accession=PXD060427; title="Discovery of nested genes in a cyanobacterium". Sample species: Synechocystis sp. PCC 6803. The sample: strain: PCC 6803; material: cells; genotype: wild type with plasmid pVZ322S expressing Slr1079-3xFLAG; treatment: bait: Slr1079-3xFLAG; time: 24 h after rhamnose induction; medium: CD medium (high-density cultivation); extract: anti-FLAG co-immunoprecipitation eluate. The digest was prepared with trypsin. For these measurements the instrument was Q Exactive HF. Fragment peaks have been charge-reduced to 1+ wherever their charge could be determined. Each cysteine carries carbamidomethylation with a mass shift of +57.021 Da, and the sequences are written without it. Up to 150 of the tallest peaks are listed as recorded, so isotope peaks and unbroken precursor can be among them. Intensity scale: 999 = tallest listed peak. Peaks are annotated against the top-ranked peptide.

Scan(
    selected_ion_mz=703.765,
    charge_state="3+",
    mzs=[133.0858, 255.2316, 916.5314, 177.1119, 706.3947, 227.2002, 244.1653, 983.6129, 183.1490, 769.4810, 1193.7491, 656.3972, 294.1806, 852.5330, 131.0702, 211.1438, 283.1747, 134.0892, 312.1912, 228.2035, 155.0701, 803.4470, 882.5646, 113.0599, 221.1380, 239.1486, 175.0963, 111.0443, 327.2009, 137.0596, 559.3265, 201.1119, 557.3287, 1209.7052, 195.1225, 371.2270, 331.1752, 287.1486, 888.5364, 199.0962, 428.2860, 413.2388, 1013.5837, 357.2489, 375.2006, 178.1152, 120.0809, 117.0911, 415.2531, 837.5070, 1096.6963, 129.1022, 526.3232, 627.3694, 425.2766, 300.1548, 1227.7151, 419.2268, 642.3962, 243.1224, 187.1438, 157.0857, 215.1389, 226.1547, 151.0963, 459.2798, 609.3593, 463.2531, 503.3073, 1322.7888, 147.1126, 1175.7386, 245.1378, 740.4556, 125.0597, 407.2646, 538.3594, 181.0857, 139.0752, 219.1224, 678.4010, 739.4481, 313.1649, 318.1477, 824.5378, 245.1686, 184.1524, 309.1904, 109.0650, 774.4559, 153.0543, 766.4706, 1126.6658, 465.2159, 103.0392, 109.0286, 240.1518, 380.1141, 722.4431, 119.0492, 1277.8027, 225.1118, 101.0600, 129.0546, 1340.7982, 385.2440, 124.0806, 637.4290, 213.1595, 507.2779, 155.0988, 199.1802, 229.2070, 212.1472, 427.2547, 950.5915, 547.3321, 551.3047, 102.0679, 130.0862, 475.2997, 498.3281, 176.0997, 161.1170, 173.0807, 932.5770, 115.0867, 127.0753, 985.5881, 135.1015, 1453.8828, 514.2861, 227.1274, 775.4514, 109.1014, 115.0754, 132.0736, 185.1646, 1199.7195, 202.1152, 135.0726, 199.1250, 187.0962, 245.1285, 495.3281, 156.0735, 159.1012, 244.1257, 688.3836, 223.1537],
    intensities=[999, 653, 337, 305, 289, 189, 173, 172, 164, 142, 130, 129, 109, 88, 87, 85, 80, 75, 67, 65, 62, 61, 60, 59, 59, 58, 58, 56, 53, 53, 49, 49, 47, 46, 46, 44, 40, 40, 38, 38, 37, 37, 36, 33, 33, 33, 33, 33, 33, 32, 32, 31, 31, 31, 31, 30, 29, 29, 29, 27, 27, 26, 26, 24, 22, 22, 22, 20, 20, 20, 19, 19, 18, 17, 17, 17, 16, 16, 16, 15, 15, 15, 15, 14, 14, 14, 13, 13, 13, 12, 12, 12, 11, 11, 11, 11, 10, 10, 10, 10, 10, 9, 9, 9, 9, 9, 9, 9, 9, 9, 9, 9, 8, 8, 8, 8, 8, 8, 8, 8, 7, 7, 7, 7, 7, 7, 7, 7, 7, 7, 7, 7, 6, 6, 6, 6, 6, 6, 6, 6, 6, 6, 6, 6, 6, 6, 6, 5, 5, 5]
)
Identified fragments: y1 at 147.1126; y2 at 244.1653; y3 at 357.2489; y4 at 428.2860; y5 at 557.3287; y6 at 656.3972; y7 at 769.4810; y7++ at 385.2440; y8 at 882.5646; y9 at 983.6129; y10 at 1096.6963; y11 at 1193.7491; b5 at 559.3265; b6 at 706.3947; b7 at 803.4470; b8 at 916.5314; b9 at 1013.5837; b10 at 1126.6658; b11 at 1227.7151; b12 at 1340.7982; b13 at 1453.8828; y1-H2O at 129.1022; y1-NH3 at 130.0862; y2-H2O at 226.1547; y11-H2O at 1175.7386; b5-CH4SO at 495.3281; b6-CH4SO at 642.3962; b6-H2O at 688.3836; b7-CH4SO at 739.4481; b8-CH4SO at 852.5330; b11-H2O at 1209.7052; b12-H2O at 1322.7888; a6 at 678.4010; a7 at 775.4514; a8 at 888.5364; a9 at 985.5881; a11 at 1199.7195; internal PIT-H2O at 294.1806; internal VEA at 300.1548; internal PIT at 312.1912; internal LM(+15.99)G at 318.1477; internal IVEA at 413.2388; internal LPIT at 425.2766; internal M(+15.99)GLF at 465.2159; internal PITLI at 538.3594; internal PITLIV at 637.4290; immonium F at 120.0809; y2 iso1 at 245.1686
Proposed peptide: KLM(+15.99)GLFPLPITLIVEALPK
Match confidence: very high, 99%
Modifications: oxidation on M3
Molecular formula: C102H173N21O24S
Cleavages seen: 14 of 18
Source protein: L-threonylcarbamoyladenylate synthase (slr0006, Q55667)
Protein's organism: Synechocystis sp.
Precursor neutral mass: 2108.273 Da
Stretches of unproven order: K1-L5